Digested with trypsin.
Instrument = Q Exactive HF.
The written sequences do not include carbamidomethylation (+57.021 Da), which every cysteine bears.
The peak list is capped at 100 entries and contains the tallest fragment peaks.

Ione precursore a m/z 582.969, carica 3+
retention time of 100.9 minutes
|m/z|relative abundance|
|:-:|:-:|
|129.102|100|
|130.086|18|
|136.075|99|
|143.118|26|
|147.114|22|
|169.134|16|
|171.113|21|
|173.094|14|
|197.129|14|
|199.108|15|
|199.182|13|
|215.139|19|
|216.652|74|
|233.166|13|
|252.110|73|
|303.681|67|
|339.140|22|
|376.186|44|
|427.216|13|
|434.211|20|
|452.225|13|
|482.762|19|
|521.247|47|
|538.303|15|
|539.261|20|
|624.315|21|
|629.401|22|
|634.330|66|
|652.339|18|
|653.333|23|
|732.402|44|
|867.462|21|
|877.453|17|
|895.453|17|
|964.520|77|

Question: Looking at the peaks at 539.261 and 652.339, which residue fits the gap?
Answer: The observed gap, 113.078, agrees with the residue mass of leucine or isoleucine (L/I), 113.084.

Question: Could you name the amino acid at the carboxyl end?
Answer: K, lysine.

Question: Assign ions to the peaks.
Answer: y1 = 147.11, y4 = 538.30, y5 = 653.33, y7 = 867.46, y8 = 964.52, y8++ = 482.76, b2 = 252.11, b3 = 339.14, b4 = 452.23, b5 = 539.26, b6 = 652.34, y1-H2O = 129.10, y1-NH3 = 130.09, b4-H2O = 434.21, b5-H2O = 521.25, b6-H2O = 634.33, int. PT-CO = 171.11, int. TI-H2O = 197.13, int. PT = 199.11, int. TI = 215.14, int. IDF = 376.19, int. PTID = 427.22

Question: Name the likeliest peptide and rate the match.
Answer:
#1 NHSISLMPTIDFLMK (0.99)

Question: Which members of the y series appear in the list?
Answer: y1, y4, y5, y7 and y8.

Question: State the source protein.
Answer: tRNA (Adenosine(37)-N6)-threonylcarbamoyltransferase complex dimerization subunit type 1 TsaB (tsaB, A0AAX1K0E1), residues 34 to 48.

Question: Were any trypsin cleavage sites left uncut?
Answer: None.